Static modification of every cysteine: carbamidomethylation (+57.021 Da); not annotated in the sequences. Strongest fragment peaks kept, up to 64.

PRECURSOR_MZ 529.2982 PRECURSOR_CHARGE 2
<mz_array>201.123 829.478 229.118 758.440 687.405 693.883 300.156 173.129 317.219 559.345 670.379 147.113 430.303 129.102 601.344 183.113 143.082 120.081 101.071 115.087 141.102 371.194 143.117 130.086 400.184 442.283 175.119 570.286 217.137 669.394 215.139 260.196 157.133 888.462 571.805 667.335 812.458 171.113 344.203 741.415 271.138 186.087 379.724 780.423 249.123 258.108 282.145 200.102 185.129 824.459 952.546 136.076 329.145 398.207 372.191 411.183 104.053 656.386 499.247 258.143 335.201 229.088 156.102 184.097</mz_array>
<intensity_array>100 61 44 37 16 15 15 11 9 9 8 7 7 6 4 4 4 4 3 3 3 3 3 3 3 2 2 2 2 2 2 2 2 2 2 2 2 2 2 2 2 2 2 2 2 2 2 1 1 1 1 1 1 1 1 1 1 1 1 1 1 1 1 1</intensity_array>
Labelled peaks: 147.11 = y1 | 260.20 = y2 | 317.22 = y3 | 430.30 = y4 | 559.35 = y5 | 687.41 = y6 | 344.20 = y6^2+ | 758.44 = y7 | 379.72 = y7^2+ | 829.48 = y8 | 229.12 = b2 | 300.16 = b3 | 371.19 = b4 | 499.25 = b5 | 129.10 = y1-H2O | 130.09 = y1-NH3 | 669.39 = y6-H2O | 670.38 = y6-NH3 | 335.20 = y6-H2O^2+ | 741.42 = y7-NH3 | 812.46 = y8-NH3 | 282.15 = b3-H2O | 201.12 = a2 | 115.09 = int(AA-CO) | 143.08 = int(AA) | 143.12 = int(LG-CO) | 157.13 = int(LA-CO) | 171.11 = int(LG) | 185.13 = int(LA) | 200.10 = int(AQ) | 258.11 = int(QE) | 271.14 = int(AAQ) | 329.15 = int(AQE) | 400.18 = int(AAQE) | 101.07 = immonium Q
Likeliest peptide: DLAAQELGLK - 99%
Modified residues: none | Molecular formula: C46H80N12O16 | Explained intensity: 82% | Bonds covered: 8 of 9 | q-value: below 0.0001 | Order not fixed by the main ion series: D1-L2

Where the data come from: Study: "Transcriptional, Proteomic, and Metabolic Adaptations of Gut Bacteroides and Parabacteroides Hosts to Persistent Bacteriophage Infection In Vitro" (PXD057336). Protease for the digest: trypsin. Setup: Orbitrap Exploris 480, HCD.